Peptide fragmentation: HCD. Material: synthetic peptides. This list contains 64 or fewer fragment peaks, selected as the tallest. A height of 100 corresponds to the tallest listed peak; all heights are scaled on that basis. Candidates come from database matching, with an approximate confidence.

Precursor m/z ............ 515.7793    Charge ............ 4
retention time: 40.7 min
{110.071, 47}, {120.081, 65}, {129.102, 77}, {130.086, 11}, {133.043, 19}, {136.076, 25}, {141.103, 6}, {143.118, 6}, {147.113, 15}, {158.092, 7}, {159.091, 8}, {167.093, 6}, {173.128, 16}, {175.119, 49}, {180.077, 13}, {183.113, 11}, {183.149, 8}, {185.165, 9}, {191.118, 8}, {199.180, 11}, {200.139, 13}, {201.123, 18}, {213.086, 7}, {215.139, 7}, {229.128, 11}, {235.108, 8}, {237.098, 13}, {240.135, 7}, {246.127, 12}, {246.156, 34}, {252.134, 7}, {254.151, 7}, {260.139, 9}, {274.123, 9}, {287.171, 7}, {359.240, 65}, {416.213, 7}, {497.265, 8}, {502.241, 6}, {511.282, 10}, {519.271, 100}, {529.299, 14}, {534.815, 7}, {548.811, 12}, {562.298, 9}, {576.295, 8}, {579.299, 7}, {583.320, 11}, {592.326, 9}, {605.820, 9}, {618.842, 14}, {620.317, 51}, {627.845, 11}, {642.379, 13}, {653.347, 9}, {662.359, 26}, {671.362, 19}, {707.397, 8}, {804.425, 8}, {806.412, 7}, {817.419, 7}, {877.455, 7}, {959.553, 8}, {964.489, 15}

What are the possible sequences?
ISAKELLFGHSASVTC(+57.02)LAR
How sure: high

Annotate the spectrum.
110.07: imm. H
120.08: imm. F
133.04: imm. C(cam)
158.09: y1-17
173.13: a2
175.12: y1
183.11: b2-18
200.14: internal AK
201.12: b2
229.13: y2-17
246.13: internal C(+57.02)L-28
246.16: y2
254.15: b3-18
260.14: y4^2
274.12: internal C(+57.02)L
287.17: internal SAK
359.24: y3
416.21: internal SAKE
502.24: y4-17
519.27: y4
529.30: b5
548.81: b10^2
583.32: b11-18^2
592.33: b11^2
618.84: b12-18^2
620.32: y5
627.85: b12^2
642.38: b6
662.36: b13-18^2
671.36: b13^2
806.41: y7
877.46: y8
959.55: b9
964.49: y9

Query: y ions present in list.
y1, y2, y3, y4, y5, y7, y8 and y9.

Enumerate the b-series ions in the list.
b2, b5, b6, b9, b10, b11, b12 and b13.